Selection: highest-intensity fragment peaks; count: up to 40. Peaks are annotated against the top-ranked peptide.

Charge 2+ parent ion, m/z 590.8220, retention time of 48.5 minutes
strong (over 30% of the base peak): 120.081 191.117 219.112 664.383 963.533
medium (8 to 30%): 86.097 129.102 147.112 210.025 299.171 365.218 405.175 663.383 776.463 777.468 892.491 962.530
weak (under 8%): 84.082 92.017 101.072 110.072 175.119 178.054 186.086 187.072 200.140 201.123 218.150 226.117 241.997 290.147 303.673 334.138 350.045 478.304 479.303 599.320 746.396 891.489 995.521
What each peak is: 191.12 a2 | 120.08 imm(F) | 219.11 b2 | 86.10 imm(L/I) | 663.38 y6 | 365.22 y3 | 299.17 internal IGQ | 147.11 y1 | 962.53 y9 | 776.46 y7 | 405.18 b4 | 129.10 y1-H2O | 218.15 y2 | 290.15 b3 | 478.30 y4 | 186.09 internal GQ | 334.14 internal FAD | 891.49 y8 | 201.12 y2-NH3 | 84.08 imm(K-NH3) | 101.07 imm(Q) | 187.07 internal AD | 200.14 y2-H2O
Match: AFADIGQLFAK
ID confidence: confident, 99%
Molecular formula: C56H85N13O15
Share of listed intensity explained: 69%
Cleavages seen: 8 of 10
Neutral mass: 1179.629 Da
Order taken from the database: A1-F2, G6-Q7

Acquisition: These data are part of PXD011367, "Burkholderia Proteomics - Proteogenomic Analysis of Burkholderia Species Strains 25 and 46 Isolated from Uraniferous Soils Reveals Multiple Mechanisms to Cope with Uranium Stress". The biological source of the sample is Burkholderia sp. H5.7(2011). Experimental condition: strain: SRS-46; genome: SAMN08567954; material: cells; treatment: untreated (no uranium); dose: 0 µM uranium; time: 1 day; medium: 4 M medium with 0.04% yeast extract. enzyme=trypsin. Spectrometer: Q Exactive.